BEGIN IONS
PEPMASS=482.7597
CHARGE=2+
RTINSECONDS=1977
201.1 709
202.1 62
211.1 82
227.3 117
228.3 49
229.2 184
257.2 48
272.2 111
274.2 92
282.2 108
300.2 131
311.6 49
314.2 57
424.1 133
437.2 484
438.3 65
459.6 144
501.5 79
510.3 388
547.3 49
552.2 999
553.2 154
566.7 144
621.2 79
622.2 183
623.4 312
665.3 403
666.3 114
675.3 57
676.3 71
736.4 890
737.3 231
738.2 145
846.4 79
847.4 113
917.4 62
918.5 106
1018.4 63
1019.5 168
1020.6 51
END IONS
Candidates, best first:
- EVALDYVR, 99%
Modified residues: none | Chemical formula: C43H69N11O14 | Calculated monoisotopic mass: 963.5025 Da | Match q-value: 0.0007 | Measured neutral mass: 963.505 Da | Order taken from the database: E1-V2, V7-R8
What each peak is: a2 = 201.1; b2-H2O = 211.1; b2 = 229.2; y2-NH3 = 257.2; a3 = 272.2; y2 = 274.2; b3-H2O = 282.2; b3 = 300.2; y3 = 437.2; y3+i = 438.3; b5-H2O = 510.3; y4 = 552.2; y4+i = 553.2; y5 = 665.3; y5+i = 666.3; y6 = 736.4; y6+i = 737.3

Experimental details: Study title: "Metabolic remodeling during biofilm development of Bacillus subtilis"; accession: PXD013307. Material from Bacillus subtilis subsp. subtilis NCIB 3610 = ATCC 6051 = DSM 10 was analysed. Conditions of this sample: strain: NCIB 3610; material: pellicle biofilm cells; time: 32 h. Enzyme: trypsin. The fragmentation method was HCD. Fragments were measured at unit resolution, so match them within 0.5 m/z.